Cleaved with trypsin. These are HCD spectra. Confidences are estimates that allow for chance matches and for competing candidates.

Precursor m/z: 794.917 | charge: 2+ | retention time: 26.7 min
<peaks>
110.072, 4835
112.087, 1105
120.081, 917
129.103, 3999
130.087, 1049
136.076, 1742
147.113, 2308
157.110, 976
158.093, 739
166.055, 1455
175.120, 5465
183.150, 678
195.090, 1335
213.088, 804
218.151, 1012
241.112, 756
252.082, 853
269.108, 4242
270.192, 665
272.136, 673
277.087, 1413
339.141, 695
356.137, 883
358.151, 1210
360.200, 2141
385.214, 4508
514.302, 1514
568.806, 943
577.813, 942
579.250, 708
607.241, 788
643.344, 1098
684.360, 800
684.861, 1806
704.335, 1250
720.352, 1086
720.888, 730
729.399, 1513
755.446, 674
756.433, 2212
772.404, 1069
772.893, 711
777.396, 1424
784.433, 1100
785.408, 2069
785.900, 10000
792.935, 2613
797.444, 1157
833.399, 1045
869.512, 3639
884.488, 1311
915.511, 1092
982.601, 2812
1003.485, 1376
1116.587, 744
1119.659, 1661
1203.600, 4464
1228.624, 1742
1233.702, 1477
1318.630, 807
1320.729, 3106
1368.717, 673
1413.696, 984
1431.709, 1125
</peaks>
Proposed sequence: MHSNHLLLEEPIR (prob. 0.99)
Mods: none
Elemental formula: C69H113N21O20S
Monoisotopic mass: 1587.8191 Da
Bond coverage: 10 of 12
Measured neutral mass: 1587.819 Da
Marked peaks: 110.07 H immonium | 112.09 R-NH3 immonium | 157.11 y_1-H2O | 158.09 y_1-NH3 | 175.12 y_1 | 241.11 a_2 | 269.11 b_2 | 339.14 int(HSN) | 356.14 b_3 | 514.30 y_4 | 579.25 a_5 | 607.24 b_5 | 643.34 y_5 | 720.89 y_12-NH3++ | 729.40 y_12++ | 756.43 y_6 | 833.40 b_7 | 869.51 y_7 | 982.60 y_8 | 1119.66 y_9 | 1233.70 y_10 | 1320.73 y_11
Probably mixed in: RLDSIGLENTEANR, charge 2, m/z 794.41; its peaks: 270.19 b_2 | 360.20 y_3 | 704.34 y_6 | 755.45 b_7 | 884.49 b_8 | 1003.49 y_9 | 1203.60 y_11 | 1228.62 b_11 | 1318.63 y_12 | 1413.70 b_13 | 1431.71 y_13